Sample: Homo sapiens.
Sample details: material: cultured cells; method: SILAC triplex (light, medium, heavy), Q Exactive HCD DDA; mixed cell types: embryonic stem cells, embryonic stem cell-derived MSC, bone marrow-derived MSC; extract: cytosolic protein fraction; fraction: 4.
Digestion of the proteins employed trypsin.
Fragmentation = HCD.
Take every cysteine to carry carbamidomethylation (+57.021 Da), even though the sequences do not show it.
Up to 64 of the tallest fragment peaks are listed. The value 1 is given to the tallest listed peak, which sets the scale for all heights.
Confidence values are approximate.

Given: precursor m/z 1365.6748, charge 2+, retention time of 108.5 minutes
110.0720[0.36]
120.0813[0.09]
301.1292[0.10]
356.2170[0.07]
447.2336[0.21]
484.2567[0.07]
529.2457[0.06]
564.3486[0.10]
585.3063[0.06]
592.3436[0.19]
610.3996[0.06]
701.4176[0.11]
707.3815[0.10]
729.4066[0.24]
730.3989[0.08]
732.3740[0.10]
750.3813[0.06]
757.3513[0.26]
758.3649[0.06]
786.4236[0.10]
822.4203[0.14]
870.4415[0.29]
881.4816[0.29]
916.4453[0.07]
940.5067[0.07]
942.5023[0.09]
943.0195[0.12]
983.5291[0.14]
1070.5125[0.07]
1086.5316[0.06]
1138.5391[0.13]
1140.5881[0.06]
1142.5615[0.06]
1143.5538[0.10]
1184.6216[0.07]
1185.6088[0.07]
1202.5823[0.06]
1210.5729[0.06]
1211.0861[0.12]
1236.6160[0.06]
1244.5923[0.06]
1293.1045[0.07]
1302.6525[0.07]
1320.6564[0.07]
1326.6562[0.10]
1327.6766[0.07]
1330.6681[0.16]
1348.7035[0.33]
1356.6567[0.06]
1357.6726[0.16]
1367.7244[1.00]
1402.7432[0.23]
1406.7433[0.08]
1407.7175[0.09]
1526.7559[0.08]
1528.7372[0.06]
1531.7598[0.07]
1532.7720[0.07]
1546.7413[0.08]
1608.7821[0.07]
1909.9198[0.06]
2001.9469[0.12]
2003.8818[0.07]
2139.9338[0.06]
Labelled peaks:
mz,ion
447.2336,y3+ +HYK
707.3815,y5+ +FL
822.4203,y6+ +D
1546.7413,y12+
2001.9469,y17+
1138.5391,y19++ +HH
1244.5923,y21++ +LV
356.2170,b3+ +LEL
592.3436,b5+ +VH
729.4066,b6+ +H
786.4236,b7+ +G
1184.6216,b11+
1402.7432,b13+ +AF
1531.7598,b14+ +E
1142.5615,b20++
1211.0861,b21++ +H
1528.7372,y12-H2O+
564.3486,a5+
1356.6567,parent-H2O++
110.0720,imm H
120.0813,imm F
1532.7720,b14+ iso1
Candidate sequences:
* LELVHHGPMAVAFEVYDDFLHYK (confidence 99%)
Modified residues: none
Molecular formula: C129H184N30O34S
Precursor error: +1.4 ppm
Bonds covered: 13 of 22
Protein: Dipeptidyl peptidase 1 (CTSC, P53634)
Protein's organism: Homo sapiens
Residues the ladder does not order: L1-E2, P8-V11, A12-F13, V15-D17, F19-L20, Y22-K23